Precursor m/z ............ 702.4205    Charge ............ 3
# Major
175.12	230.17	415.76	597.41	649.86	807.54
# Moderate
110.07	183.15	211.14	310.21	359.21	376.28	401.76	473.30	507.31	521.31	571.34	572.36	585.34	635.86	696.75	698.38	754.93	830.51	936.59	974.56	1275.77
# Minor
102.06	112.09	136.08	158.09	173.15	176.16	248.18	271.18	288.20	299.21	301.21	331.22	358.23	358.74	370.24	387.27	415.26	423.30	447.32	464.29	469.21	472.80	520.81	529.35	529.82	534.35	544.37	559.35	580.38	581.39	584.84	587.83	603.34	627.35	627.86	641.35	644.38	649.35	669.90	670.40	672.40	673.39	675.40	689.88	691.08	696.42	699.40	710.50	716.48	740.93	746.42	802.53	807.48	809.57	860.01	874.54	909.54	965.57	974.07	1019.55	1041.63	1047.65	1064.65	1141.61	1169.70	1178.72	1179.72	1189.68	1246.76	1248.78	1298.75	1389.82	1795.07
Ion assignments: 175.12 y1 +R, 288.20 y2 +L, 387.27 y3 +V, 597.41 y5 +PI, 299.21 y5²⁺, 807.54 y7 +PI, 936.59 y8 +E, 1064.65 y9 +Q, 359.21 b1 +(tmt)-E, 358.74 b2²⁺ +K(tmt), 830.51 b3 +N, 415.76 b3²⁺, 464.29 b4²⁺ +P, 521.31 b5²⁺ +N, 585.34 b6²⁺ +Q, 649.86 b7²⁺ +E, 698.38 b8²⁺ +P, 754.93 b9²⁺ +I, 158.09 y1-NH3, 271.18 y2-NH3, 370.24 y3-NH3, 580.38 y5-NH3, 641.35 b7-NH3²⁺, 746.42 b9-NH3²⁺, 331.22 a1, 696.42 precursor-H2O³⁺, 696.75 precursor-NH3³⁺, 183.15 PI-CO internal, 211.14 PI internal, 310.21 PIV internal, 423.30 IPIV internal, 102.06 imm(E), 112.09 imm(R-NH3), 230.17 whole tag
Top hit: (tmt)-EK(tmt)NPNQEPIPIVLR
Posterior probability: 0.99
Modifications: a TMT 6/10/11-plex tag on the N-terminus and a TMT 6/10/11-plex tag on K2
Calculated mass: 2104.2410 Da
Precursor mass error: -0.6 ppm
Explained intensity: 59%
From protein: Rho GTPase activating protein 1 (Arhgap1, A0A0G2JYR5)
Protein positions: 347-360
Order taken from the database: P10-I11

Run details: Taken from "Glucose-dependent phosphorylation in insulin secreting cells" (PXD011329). Source organism: Rattus norvegicus. Sample details: strain: INS-1E; material: cell lysate; medium: Krebs-Ringer bicarbonate HEPES buffer; multiplexed conditions: high glucose 16.7 mM and low glucose 2.5 mM at 5, 30 and 60 min. The protein sample was treated with trypsin for digestion. Mass spectrometer used: LTQ Orbitrap Elite.